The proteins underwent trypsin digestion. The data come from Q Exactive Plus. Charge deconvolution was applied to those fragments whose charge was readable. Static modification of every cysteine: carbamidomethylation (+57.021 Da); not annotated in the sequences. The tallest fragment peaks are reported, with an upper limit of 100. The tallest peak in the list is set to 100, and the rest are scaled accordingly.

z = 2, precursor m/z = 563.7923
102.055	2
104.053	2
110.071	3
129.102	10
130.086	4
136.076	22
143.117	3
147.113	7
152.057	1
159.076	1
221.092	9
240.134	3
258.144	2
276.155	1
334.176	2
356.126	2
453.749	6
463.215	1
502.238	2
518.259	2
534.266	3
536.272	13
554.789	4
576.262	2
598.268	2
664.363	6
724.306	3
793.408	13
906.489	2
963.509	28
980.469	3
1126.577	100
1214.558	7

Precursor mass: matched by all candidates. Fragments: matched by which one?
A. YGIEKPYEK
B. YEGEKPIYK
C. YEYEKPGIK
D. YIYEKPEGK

Choice A, YGIEKPYEK.

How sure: 0.99
Ion assignments: E immonium 102.055, y1-H2O 129.102, y1-NH3 130.086, Y immonium 136.076, y1 147.113, b2 221.092, y2-H2O 258.144, y2 276.155, b3 334.176, y7(2+) 453.749, b4 463.215, y4-H2O 518.259, y4 536.272, p-H2O(2+) 554.789, y5 664.363, y6 793.408, y7 906.489, y8 963.509, b8 980.469, p 1126.577